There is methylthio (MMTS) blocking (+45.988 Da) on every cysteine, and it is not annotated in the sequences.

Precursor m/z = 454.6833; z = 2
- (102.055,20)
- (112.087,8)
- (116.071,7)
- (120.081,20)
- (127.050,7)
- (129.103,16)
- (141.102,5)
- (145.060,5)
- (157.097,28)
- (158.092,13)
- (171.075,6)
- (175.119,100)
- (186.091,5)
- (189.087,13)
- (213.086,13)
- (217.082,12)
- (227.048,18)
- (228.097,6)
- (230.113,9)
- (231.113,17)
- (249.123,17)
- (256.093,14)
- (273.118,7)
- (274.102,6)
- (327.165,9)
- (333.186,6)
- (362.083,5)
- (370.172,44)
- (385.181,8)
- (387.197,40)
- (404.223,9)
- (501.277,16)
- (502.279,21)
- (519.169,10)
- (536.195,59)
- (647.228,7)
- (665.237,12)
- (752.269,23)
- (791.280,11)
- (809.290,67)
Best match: VGSECPDR
Probability correct: 0.99
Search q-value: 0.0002
Protein: Isoform 3 of Polyadenylate-binding protein 4 (PABPC4, Q13310-3)
Protein's organism: Homo sapiens
Precursor neutral mass: 907.352 Da
Order taken from the database: P6-D7
Peak assignments:
175.119  y1
809.290  y7
536.195  y4
370.172  y3-NH3
387.197  y3
157.097  b2
752.269  y6
102.055  imm(E)
129.103  a2
256.093  internal-GSE-H2O
158.092  y1-NH3
189.087  internal-SE-CO
213.086  internal-PD
217.082  internal-SE
665.237  y5
791.280  y7-H2O
519.169  y4-NH3
112.087  imm(R-NH3)
127.050  internal-GS-H2O
647.228  y5-H2O
273.118  y2-NH3
274.102  internal-GSE
145.060  internal-GS
362.083  internal-CPD

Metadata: The sample was obtained from Homo sapiens. Experimental condition: strain: HEK293T; material: whole-cell lysate; extract: none (whole-cell digest); pool: Control-PEROXO and HA-PEROXO cells combined, high pH fractionated. Proteolytic enzyme: trypsin. Instrument for these spectra: Q Exactive HF-X.